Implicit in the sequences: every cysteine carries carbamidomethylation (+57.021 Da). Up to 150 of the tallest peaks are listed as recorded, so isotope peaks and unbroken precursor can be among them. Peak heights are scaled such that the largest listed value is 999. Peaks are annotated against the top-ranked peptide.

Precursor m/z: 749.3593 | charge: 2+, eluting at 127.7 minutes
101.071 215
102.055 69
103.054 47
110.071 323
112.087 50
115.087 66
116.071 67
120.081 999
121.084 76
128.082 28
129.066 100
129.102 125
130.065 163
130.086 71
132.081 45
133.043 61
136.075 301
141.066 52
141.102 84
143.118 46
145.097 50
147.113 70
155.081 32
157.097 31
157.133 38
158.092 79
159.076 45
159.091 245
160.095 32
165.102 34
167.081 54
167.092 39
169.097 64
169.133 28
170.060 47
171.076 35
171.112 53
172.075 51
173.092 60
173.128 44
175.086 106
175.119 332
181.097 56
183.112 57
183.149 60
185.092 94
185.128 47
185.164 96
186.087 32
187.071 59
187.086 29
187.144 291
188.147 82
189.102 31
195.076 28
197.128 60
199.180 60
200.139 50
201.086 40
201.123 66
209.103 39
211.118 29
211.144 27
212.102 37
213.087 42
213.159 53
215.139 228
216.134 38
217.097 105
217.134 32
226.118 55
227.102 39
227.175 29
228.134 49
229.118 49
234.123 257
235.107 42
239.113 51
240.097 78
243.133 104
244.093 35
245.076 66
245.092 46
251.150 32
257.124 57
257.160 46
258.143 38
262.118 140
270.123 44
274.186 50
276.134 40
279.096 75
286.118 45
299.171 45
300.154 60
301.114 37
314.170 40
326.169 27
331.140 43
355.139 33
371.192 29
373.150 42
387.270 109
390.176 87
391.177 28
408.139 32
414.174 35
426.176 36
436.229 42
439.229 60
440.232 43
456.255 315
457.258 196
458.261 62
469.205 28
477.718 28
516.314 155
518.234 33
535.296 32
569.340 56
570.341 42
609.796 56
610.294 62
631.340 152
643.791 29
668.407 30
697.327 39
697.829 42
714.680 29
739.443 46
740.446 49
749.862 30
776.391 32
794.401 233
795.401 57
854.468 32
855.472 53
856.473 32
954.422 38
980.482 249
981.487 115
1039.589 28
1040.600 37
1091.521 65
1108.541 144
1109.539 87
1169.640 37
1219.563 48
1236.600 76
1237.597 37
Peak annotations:
y1 175.119
y2 274.186
y3 387.270
y4 516.314
y5 631.340
y6 794.401
y7 980.482
y8 1108.541
y9 1236.600
b2 262.118
b3 390.176
b4 518.234
y1-NH3 158.092
y2-NH3 257.160
y6-H2O 776.391
y8-NH3 1091.521
y9-NH3 1219.563
y9-H2O++ 609.796
y9-NH3++ 610.294
b2-NH3 245.092
b3-NH3 373.150
a2 234.123
LV-CO internal 185.164
LV internal 213.159
EL-CO internal 215.139
EL internal 243.133
DE internal 245.076
QQ internal 257.124
FQ internal 276.134
YD internal 279.096
YDE internal 408.139
Q immonium 101.071
E immonium 102.055
R-NH3 immonium 112.087
F immonium 120.081
Y immonium 136.075
W immonium 159.091
F immonium 13C 121.084
W immonium 13C 160.095
b3 13C 391.177
y6 13C 795.401
y7 13C 981.487
y8 13C 1109.539
y9 13C 1237.597
Proposed peptide: NFQQWYDELVR
Confidence: 0.99
Molecular formula: C69H96N18O20 | Calculated mass: 1496.7048 Da | Precursor error: -0.5 ppm | Bonds covered: 9 of 10 | Neutral mass: 1496.704 Da | Order taken from the database: N1-F2

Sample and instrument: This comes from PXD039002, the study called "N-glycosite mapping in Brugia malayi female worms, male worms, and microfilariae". Derived from Brugia malayi. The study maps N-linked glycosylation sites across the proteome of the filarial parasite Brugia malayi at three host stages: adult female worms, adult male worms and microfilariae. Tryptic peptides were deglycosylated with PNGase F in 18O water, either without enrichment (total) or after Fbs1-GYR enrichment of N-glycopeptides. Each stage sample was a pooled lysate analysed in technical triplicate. Recorded for this sample: material: microfilariae; time: microfilariae; treatment: PNGase F deglycosylation in 18O water; extract: total tryptic peptides (no enrichment). The proteins underwent trypsin digestion. For these measurements the instrument was Q Exactive and fragmentation was done by HCD.